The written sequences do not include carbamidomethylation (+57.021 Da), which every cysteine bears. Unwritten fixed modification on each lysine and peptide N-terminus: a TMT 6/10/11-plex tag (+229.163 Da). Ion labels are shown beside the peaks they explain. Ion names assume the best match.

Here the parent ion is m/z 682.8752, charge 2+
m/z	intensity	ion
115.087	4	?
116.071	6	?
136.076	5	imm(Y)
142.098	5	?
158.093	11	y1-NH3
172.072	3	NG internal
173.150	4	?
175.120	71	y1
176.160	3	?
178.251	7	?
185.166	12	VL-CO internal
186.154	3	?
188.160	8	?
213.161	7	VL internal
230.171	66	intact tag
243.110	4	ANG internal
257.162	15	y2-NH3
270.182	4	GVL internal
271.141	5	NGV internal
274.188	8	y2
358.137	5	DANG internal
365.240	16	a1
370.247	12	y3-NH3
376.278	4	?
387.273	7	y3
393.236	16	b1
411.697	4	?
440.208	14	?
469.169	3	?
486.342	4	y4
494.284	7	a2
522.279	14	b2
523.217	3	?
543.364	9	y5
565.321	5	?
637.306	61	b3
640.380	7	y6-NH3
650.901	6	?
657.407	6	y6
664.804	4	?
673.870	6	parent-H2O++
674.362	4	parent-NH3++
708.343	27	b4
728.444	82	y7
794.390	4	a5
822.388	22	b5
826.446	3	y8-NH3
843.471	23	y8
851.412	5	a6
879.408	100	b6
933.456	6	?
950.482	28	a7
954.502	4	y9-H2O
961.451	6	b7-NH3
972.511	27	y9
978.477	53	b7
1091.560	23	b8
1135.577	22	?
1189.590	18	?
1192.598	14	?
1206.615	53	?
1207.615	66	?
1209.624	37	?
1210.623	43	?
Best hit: YEDANGVLVR [99%]
Theoretical neutral mass: 1363.7299 Da; Mass error: +4.4 ppm; Matched intensity: 70%; Bond coverage: 9 of 9; Precursor neutral mass: 1363.736 Da; Order taken from the database: none

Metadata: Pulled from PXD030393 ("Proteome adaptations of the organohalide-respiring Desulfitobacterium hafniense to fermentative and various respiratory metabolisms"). Taxon: Desulfitobacterium hafniense DCB-2. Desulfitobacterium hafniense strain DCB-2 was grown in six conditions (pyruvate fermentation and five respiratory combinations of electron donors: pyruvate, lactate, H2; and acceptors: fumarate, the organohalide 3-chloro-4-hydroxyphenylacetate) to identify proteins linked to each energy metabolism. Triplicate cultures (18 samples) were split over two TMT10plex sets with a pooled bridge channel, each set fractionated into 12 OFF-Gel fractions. Experimental condition: strain: DCB-2; material: cells; extract: OFF-Gel peptide fraction; fraction: 01. Digested with trypsin. The measurements used Orbitrap Fusion Lumos as the mass spectrometer and HCD for fragmentation.